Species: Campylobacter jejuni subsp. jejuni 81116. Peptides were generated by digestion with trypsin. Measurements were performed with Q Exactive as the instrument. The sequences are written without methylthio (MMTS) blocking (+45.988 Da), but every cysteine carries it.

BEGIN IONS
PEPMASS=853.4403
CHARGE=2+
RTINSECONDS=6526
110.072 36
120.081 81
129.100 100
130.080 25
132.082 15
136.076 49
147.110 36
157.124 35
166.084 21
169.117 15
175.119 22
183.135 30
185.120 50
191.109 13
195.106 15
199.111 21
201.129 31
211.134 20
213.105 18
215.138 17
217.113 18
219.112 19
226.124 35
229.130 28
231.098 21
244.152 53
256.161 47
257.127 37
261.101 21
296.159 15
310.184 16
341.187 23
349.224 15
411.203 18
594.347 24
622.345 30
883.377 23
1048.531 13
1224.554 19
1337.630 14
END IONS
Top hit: ALAILNNITQNDDYK (90%)
Theoretical neutral mass: 1704.8683 Da | Intensity explained: 13% | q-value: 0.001 | Protein match: Uncharacterized lipoprotein Cj0983 (Cj0983, P45492) | Species: Campylobacter jejuni | Observed mass: 1704.866 Da
Labelled peaks:
ion	m/z
Imm-Y	136.076
b3+	256.161
y7+	883.377
y10+	1224.554
y11+	1337.630